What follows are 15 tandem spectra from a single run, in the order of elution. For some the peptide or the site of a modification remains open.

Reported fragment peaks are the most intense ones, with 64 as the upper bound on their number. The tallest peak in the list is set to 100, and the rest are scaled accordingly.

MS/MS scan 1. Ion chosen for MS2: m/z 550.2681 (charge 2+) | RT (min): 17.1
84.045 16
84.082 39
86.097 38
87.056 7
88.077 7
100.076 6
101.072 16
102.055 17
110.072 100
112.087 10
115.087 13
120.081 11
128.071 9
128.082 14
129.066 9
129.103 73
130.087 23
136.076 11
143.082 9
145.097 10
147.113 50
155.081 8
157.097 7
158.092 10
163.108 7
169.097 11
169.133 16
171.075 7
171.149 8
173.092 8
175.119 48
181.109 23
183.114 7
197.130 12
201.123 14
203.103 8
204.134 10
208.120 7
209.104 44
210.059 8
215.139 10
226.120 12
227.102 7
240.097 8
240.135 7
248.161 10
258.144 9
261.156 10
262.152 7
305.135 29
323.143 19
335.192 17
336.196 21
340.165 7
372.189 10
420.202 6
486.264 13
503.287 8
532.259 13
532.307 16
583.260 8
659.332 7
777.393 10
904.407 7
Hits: {"HANP(ox)FQQNK": "65%"}
Annotated peaks: 84.045 Q-NH3 immonium | 84.082 K-NH3 immonium | 87.056 N immonium | 101.072 Q immonium | 110.072 H immonium | 120.081 F immonium | 129.103 y(1)-H2O | 130.087 y(1)-NH3 | 147.113 y(1) | 181.109 a(2) | 209.104 b(2) | 261.156 y(2) | 305.135 b(3)-H2O | 323.143 b(3) | 372.189 y(3)-NH3 | 583.260 b(5) | 777.393 y(6)

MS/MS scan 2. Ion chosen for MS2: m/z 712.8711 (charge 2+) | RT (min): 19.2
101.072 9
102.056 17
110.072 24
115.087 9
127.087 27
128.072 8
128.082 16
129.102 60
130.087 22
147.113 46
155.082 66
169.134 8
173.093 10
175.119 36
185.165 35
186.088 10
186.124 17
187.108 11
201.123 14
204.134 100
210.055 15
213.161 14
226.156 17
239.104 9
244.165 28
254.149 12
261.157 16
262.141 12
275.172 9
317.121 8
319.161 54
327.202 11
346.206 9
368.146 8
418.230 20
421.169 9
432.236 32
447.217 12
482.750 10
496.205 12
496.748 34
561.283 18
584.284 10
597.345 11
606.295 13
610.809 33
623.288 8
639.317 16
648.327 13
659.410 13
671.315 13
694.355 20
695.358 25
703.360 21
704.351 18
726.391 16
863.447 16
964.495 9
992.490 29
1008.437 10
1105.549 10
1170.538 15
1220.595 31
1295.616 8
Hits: {"VLNNREHELDGK picked at isotope +1": "99%"}
Cleavages seen: 9 of 11
Annotated peaks: 102.056 E immonium | 110.072 H immonium | 129.102 y(1)-H2O | 130.087 y(1)-NH3 | 147.113 y(1) | 185.165 a(2) | 186.124 y(2)-H2O | 187.108 y(2)-NH3 | 204.134 y(2) | 213.161 b(2) | 319.161 y(3) | 327.202 b(3) | 432.236 b(7)²⁺ | 496.748 b(8)²⁺ | 561.283 y(5) | 597.345 b(5) | 606.295 y(10)²⁺ | 610.809 b(10)²⁺ | 639.317 b(11)²⁺ | 703.360 precursor-H2O²⁺ | 726.391 b(6) | 863.447 b(7) | 964.495 a(8) | 992.490 b(8) | 1220.595 b(10)

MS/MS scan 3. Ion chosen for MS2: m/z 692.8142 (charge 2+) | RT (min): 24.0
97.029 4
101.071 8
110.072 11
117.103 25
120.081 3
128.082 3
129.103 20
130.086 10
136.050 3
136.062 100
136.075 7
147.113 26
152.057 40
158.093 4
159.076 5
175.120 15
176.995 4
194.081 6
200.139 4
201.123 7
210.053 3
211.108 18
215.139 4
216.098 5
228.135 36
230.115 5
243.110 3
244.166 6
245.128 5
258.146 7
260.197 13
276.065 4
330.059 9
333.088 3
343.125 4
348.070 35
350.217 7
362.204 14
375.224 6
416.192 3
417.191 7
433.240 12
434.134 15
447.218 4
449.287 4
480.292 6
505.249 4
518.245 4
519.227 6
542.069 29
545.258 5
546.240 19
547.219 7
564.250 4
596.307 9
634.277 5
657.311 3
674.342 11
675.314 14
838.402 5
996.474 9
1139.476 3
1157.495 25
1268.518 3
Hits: {"VQC(cam)GTN(deam)QYASQK": "25%", "VQC(cam)GTNQ(deam)YASQK": "15%"}
The peaks do not settle the modification site.
Annotated peaks (top candidate): 101.071 Q immonium | 129.103 y(1)-H2O | 130.086 y(1)-NH3 | 136.075 Y immonium | 147.113 y(1) | 200.139 a(2) | 211.108 b(2)-NH3 | 228.135 b(2) | 258.146 y(2)-NH3 | 362.204 y(3) | 433.240 y(4) | 434.134 internal C(cam)GTN(deam) | 546.240 b(5) | 596.307 y(5) | 634.277 y(11)-H2O²⁺ | 1139.476 y(10)-H2O | 1157.495 y(10) | 1268.518 y(11)-NH3

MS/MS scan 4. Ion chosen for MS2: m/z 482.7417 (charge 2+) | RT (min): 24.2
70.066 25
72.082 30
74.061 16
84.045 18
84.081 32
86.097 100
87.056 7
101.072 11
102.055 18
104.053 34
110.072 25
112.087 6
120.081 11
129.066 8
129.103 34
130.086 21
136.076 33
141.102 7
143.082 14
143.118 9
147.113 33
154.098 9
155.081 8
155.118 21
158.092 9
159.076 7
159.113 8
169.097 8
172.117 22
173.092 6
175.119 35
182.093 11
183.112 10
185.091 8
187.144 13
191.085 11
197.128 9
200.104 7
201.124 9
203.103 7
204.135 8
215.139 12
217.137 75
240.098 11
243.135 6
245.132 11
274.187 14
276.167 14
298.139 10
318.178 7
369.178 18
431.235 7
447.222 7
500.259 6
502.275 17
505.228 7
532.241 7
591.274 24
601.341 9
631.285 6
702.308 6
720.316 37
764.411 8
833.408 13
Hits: {"ITTW(ox)ENGK": "75%"}
Annotated peaks: 74.061 T immonium | 84.045 E-H2O immonium | 84.081 K-NH3 immonium | 86.097 L/I immonium | 87.056 N immonium | 102.055 E immonium | 129.103 y(1)-H2O | 130.086 y(1)-NH3 | 147.113 y(1) | 187.144 a(2) | 197.128 b(2)-H2O | 204.135 y(2) | 215.139 b(2) | 318.178 y(3) | 447.222 y(4) | 631.285 y(5)-H2O

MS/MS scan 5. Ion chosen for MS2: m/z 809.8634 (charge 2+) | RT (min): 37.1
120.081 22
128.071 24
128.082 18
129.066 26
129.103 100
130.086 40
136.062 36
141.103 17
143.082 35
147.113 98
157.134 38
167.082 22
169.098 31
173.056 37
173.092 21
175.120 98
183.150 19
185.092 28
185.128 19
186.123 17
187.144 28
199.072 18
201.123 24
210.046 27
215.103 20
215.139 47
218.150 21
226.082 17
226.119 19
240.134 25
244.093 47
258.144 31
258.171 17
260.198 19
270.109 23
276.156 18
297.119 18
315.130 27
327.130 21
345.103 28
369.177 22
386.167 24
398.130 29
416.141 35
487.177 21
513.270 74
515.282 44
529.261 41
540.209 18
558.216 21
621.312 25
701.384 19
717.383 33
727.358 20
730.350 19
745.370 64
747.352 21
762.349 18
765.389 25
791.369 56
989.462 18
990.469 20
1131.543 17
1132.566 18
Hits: not identified

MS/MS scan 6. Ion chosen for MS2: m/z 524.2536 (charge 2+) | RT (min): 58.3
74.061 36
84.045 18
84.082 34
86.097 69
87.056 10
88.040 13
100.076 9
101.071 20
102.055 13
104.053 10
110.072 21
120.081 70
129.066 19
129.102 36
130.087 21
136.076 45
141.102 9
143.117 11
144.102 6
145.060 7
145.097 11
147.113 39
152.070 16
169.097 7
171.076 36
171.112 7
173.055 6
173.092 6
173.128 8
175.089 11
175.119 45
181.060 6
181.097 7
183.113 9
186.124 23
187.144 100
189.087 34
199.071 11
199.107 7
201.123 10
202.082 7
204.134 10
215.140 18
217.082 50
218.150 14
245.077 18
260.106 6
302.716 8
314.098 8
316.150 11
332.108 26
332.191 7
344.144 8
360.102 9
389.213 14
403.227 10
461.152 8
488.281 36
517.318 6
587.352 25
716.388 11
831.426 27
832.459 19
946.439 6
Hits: {"TDDP(ox)EQKAK": "60%", "TDDEP(ox)QKAK": "5%"}
The peaks leave doubt about the order of one residue pair.
Annotated peaks (top candidate): 74.061 a(1) | 84.045 E-H2O immonium | 84.082 K-NH3 immonium | 88.040 D immonium | 101.071 Q immonium | 102.055 E immonium | 129.102 y(1)-H2O | 130.087 y(1)-NH3 | 147.113 y(1) | 189.087 a(2) | 199.071 b(2)-H2O | 201.123 y(2)-NH3 | 217.082 b(2) | 218.150 y(2) | 314.098 b(3)-H2O | 332.108 b(3) | 716.388 y(6) | 831.426 y(7) | 946.439 y(8)

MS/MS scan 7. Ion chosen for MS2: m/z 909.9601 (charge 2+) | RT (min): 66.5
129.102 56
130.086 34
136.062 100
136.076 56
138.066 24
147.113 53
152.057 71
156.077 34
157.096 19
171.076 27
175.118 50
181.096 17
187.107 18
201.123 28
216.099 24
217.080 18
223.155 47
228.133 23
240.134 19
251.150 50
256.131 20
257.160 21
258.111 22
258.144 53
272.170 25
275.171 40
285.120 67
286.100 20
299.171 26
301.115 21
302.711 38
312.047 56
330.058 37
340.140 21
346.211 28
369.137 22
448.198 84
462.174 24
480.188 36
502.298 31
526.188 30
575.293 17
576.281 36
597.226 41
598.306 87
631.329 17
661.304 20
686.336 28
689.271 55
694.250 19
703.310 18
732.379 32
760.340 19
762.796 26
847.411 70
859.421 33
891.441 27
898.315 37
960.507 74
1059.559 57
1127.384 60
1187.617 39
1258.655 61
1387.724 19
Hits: {"VGTSSEAQVIDTEQVQK": "99%"}
Cleavages seen: 13 of 16
Annotated peaks: 129.102 a(2) | 130.086 y(1)-NH3 | 147.113 y(1) | 157.096 b(2) | 240.134 b(3)-H2O | 257.160 y(2)-H2O | 258.144 b(3) | 275.171 y(2) | 299.171 internal AQV | 502.298 y(4) | 631.329 y(5) | 732.379 y(6) | 760.340 b(8) | 847.411 y(7) | 859.421 b(9) | 960.507 y(8) | 1059.559 y(9) | 1187.617 y(10) | 1258.655 y(11) | 1387.724 y(12)

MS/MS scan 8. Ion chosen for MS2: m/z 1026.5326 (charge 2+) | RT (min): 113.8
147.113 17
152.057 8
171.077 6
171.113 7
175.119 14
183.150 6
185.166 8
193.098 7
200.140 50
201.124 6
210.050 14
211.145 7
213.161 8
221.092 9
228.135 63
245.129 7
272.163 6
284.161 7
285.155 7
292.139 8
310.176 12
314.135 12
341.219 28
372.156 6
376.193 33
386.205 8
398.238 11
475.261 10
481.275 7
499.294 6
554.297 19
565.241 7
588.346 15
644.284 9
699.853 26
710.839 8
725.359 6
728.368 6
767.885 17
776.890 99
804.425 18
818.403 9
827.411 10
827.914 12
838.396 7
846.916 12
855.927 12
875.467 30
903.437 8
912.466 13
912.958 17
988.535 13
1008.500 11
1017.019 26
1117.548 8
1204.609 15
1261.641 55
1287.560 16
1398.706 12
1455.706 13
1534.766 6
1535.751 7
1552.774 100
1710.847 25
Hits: {"NLLGTPGHGSEIASELVGSGR picked at isotope +1": "99%"}
Cleavages seen: 15 of 20
Annotated peaks: 171.113 internal LG | 175.119 y(1) | 185.166 internal LV-CO | 200.140 a(2) | 213.161 internal LV | 228.135 b(2) | 272.163 internal LGT | 292.139 internal PGH | 341.219 b(3) | 376.193 y(4) | 398.238 b(4) | 475.261 y(5) | 481.275 b(5)-H2O | 499.294 b(5) | 565.241 internal PGHGSE | 588.346 y(6) | 699.853 y(14)²⁺ | 728.368 y(15)²⁺ | 767.885 y(16)-H2O²⁺ | 776.890 y(16)²⁺ | 804.425 y(8) | 818.403 y(17)-H2O²⁺ | 827.411 y(17)²⁺ | 827.914 y(17)²⁺ M+1 | 846.916 y(18)-H2O²⁺ | 855.927 y(18)²⁺ | 875.467 y(9) | 912.466 y(19)²⁺ | 988.535 y(10) | 1017.019 precursor-H2O²⁺ | 1204.609 y(12) | 1261.641 y(13) | 1398.706 y(14) | 1455.706 y(15) | 1534.766 y(16)-H2O | 1535.751 y(16)-NH3 | 1552.774 y(16) | 1710.847 y(18)

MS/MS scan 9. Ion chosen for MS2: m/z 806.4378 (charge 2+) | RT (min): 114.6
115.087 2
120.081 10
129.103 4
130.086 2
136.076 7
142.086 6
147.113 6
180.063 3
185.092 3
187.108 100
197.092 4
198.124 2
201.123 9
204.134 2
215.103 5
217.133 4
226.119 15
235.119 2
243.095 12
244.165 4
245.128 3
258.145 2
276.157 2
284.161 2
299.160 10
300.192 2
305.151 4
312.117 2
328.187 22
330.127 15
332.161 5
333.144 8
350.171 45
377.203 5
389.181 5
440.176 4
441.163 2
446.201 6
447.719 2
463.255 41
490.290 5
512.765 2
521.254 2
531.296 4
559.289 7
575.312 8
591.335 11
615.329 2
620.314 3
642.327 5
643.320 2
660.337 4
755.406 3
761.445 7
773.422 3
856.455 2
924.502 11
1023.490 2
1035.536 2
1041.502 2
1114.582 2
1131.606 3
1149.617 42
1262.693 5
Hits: {"YK(cm)IPQYGITLTEK": "75%"}
Annotated peaks: 129.103 y(1)-H2O | 130.086 y(1)-NH3 | 136.076 Y immonium | 147.113 y(1) | 198.124 internal PQ-CO | 226.119 internal PQ | 258.145 y(2)-H2O | 276.157 y(2) | 300.192 internal K(cm)I | 332.161 b(2)-H2O | 333.144 b(2)-NH3 | 350.171 b(2) | 377.203 y(3) | 389.181 internal PQY | 446.201 internal PQYG | 463.255 b(3) | 490.290 y(4) | 559.289 internal PQYGI | 575.312 y(10)²⁺ | 591.335 y(5) | 660.337 internal PQYGIT | 761.445 y(7) | 924.502 y(8) | 1035.536 y(9)-NH3 | 1131.606 y(10)-H2O | 1149.617 y(10) | 1262.693 y(11)

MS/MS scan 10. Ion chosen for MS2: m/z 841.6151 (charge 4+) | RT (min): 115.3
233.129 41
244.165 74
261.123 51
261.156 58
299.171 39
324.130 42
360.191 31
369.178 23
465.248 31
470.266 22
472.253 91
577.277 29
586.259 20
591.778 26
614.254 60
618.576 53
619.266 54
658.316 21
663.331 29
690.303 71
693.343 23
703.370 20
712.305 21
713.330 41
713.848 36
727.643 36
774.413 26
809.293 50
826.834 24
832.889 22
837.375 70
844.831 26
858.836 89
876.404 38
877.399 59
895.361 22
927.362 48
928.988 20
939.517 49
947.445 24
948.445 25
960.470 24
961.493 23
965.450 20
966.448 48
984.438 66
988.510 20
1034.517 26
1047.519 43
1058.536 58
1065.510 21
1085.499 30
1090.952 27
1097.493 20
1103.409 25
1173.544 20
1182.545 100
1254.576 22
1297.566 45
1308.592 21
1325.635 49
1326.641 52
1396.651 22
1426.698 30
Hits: {"GHENM(ox)QSSTDFHDDVHLVDPTFFANEDNK picked at isotope +1": "95%"}
Cleavages seen: 14 of 28
Annotated peaks: 261.156 y(2) | 324.130 b(3) | 465.248 internal DVHL | 591.778 y(10)²⁺ | 618.576 b(16)³⁺ | 619.266 y(5) | 690.303 y(6) | 727.643 b(19)³⁺ | 809.293 b(14)²⁺ | 837.375 y(7) | 858.836 b(15)²⁺ | 927.362 b(16)²⁺ | 966.448 y(8)-H2O | 984.438 y(8) | 1085.499 y(9) | 1090.952 b(19)²⁺ | 1103.409 b(10) | 1182.545 y(10) | 1297.566 y(11) | 1396.651 y(12)

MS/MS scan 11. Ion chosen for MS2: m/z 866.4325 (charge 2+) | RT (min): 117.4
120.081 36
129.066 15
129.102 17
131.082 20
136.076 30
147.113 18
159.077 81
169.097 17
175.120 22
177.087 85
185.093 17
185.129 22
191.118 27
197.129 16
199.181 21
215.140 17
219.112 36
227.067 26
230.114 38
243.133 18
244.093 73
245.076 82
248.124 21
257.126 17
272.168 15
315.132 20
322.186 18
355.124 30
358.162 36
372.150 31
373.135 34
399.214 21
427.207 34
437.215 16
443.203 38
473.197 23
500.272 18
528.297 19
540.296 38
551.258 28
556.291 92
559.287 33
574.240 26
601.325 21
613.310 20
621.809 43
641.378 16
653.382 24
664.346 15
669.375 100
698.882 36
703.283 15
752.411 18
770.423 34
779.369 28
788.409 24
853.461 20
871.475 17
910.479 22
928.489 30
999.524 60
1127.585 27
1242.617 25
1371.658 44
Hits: {"AFAH(ox)LITTGAQDELASA": "70%"}
Annotated peaks: 120.081 F immonium | 129.066 internal GA | 159.077 y(2)-H2O | 177.087 y(2) | 185.129 internal LA | 191.118 a(2) | 197.129 internal IT-H2O | 215.140 internal IT | 219.112 b(2) | 227.067 internal DE-H2O | 230.114 y(3)-H2O | 243.133 internal EL | 244.093 internal QD | 245.076 internal DE | 248.124 y(3) | 257.126 internal GAQ | 315.132 internal AQD | 355.124 internal QDE-H2O | 358.162 internal DEL | 372.150 internal GAQD | 373.135 internal QDE | 443.203 b(4) | 500.272 b(10)²⁺ | 528.297 a(5) | 556.291 b(5) | 621.809 b(12)²⁺ | 641.378 a(6) | 669.375 b(6) | 752.411 b(7)-H2O | 770.423 b(7) | 853.461 b(8)-H2O | 871.475 b(8) | 910.479 b(9)-H2O | 928.489 b(9) | 999.524 b(10) | 1127.585 b(11) | 1242.617 b(12) | 1371.658 b(13)

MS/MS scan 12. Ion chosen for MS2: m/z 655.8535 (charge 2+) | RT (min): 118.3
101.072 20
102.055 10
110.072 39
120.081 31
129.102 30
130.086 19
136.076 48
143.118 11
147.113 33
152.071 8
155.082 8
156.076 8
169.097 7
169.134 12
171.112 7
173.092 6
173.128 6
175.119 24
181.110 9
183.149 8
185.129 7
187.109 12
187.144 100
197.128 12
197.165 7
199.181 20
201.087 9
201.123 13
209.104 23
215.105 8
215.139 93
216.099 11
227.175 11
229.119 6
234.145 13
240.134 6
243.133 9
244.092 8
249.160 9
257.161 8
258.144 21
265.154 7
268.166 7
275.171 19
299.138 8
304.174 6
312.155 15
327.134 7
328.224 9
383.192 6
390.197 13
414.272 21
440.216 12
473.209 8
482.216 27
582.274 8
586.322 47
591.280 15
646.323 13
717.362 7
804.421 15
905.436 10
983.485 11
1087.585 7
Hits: no confident match

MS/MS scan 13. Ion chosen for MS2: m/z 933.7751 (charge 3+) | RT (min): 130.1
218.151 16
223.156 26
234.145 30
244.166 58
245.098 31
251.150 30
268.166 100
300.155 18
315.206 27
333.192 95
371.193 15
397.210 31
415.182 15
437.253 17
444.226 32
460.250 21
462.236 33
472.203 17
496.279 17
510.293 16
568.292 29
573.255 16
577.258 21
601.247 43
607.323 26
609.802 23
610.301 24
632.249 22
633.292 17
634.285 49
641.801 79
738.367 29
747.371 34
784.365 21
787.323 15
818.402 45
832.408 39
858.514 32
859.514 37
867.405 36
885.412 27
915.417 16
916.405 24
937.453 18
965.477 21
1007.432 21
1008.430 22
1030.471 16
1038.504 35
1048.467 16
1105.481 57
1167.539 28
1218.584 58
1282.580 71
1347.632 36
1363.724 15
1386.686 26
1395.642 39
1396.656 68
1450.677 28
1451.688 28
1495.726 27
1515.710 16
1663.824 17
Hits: {"HISVMSETYGLEPAPM(ox)TAQMFGNAAK picked at isotope +2": "85%", "HISVMSETYGLEPAP(ox)MTAQMFGNAAK picked at isotope +2": "15%"}
The peaks do not settle the modification site.
Cleavages seen: 16 of 25
Annotated peaks (top candidate): 218.151 y(2) | 223.156 a(2) | 251.150 b(2) | 300.155 internal GLE | 397.210 internal GLEP | 437.253 b(4) | 460.250 y(5) | 568.292 b(5) | 607.323 y(6) | 609.802 b(11)²⁺ | 610.301 b(11)²⁺ M+1 | 633.292 y(12)-NH3²⁺ | 641.801 y(12)²⁺ | 738.367 y(7) | 784.365 b(7) | 867.405 b(8)-H2O | 885.412 b(8) | 937.453 y(9) | 1030.471 b(19)²⁺ | 1038.504 y(10) | 1048.467 b(9) | 1105.481 b(10) | 1167.539 y(11)-H2O | 1218.584 b(11) | 1282.580 y(12) | 1347.632 b(12) | 1386.686 y(14)-CH4SO | 1450.677 y(14) | 1451.688 y(14) M+1 | 1515.710 b(14)

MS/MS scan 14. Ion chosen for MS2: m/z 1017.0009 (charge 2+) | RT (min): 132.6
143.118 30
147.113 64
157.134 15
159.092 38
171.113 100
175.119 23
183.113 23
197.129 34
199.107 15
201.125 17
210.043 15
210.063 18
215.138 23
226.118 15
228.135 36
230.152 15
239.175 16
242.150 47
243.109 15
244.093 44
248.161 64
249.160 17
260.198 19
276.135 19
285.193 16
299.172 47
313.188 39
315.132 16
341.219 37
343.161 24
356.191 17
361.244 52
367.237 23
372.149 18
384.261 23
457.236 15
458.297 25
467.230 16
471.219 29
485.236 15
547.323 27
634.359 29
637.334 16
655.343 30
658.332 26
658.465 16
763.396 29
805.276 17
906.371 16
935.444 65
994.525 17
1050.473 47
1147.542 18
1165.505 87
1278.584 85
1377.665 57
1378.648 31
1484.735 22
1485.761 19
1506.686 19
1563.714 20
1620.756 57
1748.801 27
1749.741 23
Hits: {"VALGAGGEVLDDGDESWITK picked at isotope +1": "99%"}
Cleavages seen: 17 of 19
Annotated peaks: 143.118 a(2) | 147.113 y(1) | 159.092 W immonium | 171.113 b(2) | 197.129 internal IT-H2O | 215.138 internal IT | 230.152 y(2)-H2O | 242.150 internal ALG | 243.109 internal GAGG | 244.093 internal GGE | 248.161 y(2) | 299.172 internal LGAG | 313.188 internal ALGA | 315.132 internal AGGE | 341.219 b(4) | 343.161 internal GGEV | 361.244 y(3) | 547.323 y(4) | 634.359 y(5) | 637.334 b(8)-H2O | 655.343 b(8) | 763.396 y(6) | 935.444 y(8) | 1050.473 y(9) | 1165.505 y(10) | 1278.584 y(11) | 1377.665 y(12) | 1506.686 y(13) | 1563.714 y(14) | 1620.756 y(15) | 1748.801 y(17)

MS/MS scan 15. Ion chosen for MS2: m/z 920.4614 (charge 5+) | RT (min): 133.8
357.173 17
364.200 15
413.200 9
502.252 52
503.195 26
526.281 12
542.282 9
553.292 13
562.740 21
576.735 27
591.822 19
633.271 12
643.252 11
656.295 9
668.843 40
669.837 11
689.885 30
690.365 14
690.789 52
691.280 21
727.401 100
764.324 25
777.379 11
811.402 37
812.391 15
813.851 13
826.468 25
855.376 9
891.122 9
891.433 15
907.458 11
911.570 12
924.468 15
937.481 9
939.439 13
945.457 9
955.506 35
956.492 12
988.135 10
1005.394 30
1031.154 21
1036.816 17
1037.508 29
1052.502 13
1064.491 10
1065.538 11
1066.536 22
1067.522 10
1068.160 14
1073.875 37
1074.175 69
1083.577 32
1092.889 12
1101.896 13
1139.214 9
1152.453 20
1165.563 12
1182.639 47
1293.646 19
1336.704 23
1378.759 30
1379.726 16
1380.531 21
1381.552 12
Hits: {"RPTADDSM(ox)DFLDFVTAKPEKPEQVVEEQPVVQEVPKPEEK picked at isotope +1": "85%"}
Cleavages seen: 17 of 39
Annotated peaks: 357.173 internal EQV | 364.200 y(6)²⁺ | 502.252 y(4) | 503.195 b(9)²⁺ | 542.282 y(9)²⁺ | 576.735 b(10)²⁺ | 591.822 y(10)²⁺ | 633.271 b(11)²⁺ | 656.295 b(6) | 689.885 y(12)²⁺ | 690.789 b(12)²⁺ | 727.401 y(6) | 764.324 b(13)²⁺ | 813.851 b(14)²⁺ | 826.468 y(7) | 855.376 b(15)-H2O²⁺ | 891.122 y(23)³⁺ | 907.458 precursor-CH4SO⁵⁺ | 937.481 y(8)-H2O | 955.506 y(8) | 988.135 b(26)³⁺ | 1005.394 b(9) | 1031.154 b(27)³⁺ | 1065.538 y(9)-H2O | 1066.536 y(9)-NH3 | 1083.577 y(9) | 1139.214 b(30)³⁺ | 1152.453 b(10) | 1182.639 y(10) | 1378.759 y(12)

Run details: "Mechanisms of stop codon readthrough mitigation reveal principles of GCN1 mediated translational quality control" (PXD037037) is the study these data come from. Species in the dataset: Caenorhabditis elegans and Homo sapiens. The proteins had been digested by trypsin. The instrument was Q Exactive HF, and the fragmentation method was HCD.